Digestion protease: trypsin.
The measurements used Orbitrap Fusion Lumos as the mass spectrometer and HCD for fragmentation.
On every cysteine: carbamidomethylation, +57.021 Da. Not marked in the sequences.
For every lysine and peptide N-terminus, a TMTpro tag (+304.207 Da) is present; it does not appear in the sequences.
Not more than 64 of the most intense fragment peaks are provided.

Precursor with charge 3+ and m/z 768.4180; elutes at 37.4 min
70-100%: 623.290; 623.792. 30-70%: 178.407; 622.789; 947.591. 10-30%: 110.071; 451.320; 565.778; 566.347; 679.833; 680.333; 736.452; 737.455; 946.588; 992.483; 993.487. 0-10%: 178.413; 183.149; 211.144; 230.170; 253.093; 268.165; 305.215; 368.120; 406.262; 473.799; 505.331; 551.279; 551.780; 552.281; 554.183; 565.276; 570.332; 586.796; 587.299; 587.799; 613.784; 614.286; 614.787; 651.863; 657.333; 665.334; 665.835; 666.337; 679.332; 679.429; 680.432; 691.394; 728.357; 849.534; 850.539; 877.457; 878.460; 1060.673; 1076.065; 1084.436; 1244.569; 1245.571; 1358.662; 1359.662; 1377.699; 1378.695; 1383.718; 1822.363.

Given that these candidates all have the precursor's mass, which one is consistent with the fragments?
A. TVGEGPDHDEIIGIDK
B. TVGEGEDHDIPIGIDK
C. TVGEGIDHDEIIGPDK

B
The counts of b and y ions that match are 8 for A, 16 for B and 8 for C.

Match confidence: 0.99
Matched peaks:
451.320	y1+
566.347	y2+
679.429	y3+
736.452	y4+
849.534	y5+
946.588	y6+
473.799	y6++
406.262	b1+
505.331	b2+
691.394	b4+
877.457	b6+
992.483	b7+
565.276	b8++
1244.569	b9+
622.789	b9++
679.332	b10++
613.784	b9-H2O++
268.165	int. PIG
368.120	int. DHD
110.071	Imm-H
305.215	intact tag
850.539	y5+ iso1
878.460	b6+ iso1
993.487	b7+ iso1